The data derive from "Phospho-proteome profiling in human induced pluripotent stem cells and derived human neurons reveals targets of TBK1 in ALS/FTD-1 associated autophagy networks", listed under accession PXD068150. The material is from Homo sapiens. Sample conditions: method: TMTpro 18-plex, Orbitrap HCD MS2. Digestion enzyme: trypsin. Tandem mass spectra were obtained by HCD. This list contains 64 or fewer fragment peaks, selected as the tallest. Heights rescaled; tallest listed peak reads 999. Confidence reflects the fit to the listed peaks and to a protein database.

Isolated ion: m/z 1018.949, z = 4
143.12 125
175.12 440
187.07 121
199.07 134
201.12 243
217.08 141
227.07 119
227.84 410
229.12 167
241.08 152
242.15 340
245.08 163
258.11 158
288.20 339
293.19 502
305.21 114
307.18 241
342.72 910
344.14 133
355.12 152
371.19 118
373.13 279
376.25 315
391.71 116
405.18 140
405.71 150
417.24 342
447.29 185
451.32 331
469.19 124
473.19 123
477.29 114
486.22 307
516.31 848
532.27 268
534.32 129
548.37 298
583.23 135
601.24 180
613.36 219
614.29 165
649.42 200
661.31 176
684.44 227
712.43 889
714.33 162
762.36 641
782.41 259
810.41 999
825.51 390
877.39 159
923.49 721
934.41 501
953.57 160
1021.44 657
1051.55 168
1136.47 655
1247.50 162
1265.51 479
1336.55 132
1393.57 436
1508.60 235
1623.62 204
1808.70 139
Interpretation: [TMTpro]-AAS[Phospho]PVLQEDIDIEGVQSEGQDNGAEDSGDTEDELR
Confidence: high, 98%
PTMs: a TMTpro tag on the N-terminus and phosphorylation on S3
Molecular formula: C156[13C]7H260N43[15N]2O74P
Calculated monoisotopic mass: 4071.7878 Da
Intensity explained: 72%
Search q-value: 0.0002
From protein: DNA repair protein XRCC1 (XRCC1, P18887)
Residues: 459-493
Order taken from the database: P4-V5, E8-N22
Annotated peaks: 175.12 [y1]; 187.07 [internal EG]; 199.07 [internal SE-H2O]; 201.12 [internal DI-CO]; 217.08 [internal SE]; 227.07 [internal ED-H2O]; 229.12 [internal DI]; 242.15 [internal LQ]; 245.08 [internal ED]; 258.11 [internal QE]; 288.20 [y2]; 305.21 [tag ion]; 344.14 [internal DID]; 355.12 [internal QED-H2O]; 371.19 [internal LQE]; 373.13 [internal QED]; 376.25 [b1]; 417.24 [y3]; 447.29 [b2]; 473.19 [internal EDID]; 486.22 [internal LQED]; 516.31 [b3-H3PO4]; 532.27 [y4]; 613.36 [b4-H3PO4]; 614.29 [b3]; 661.31 [y5]; 712.43 [b5-H3PO4]; 762.36 [y6]; 782.41 [a5]; 810.41 [b5]; 825.51 [b6-H3PO4]; 877.39 [y7]; 923.49 [b6]; 934.41 [y8]; 953.57 [b7-H3PO4]; 1021.44 [y9]; 1051.55 [b7]; 1136.47 [y10]; 1247.50 [y11-H2O]; 1265.51 [y11]; 1336.55 [y12]; 1393.57 [y13]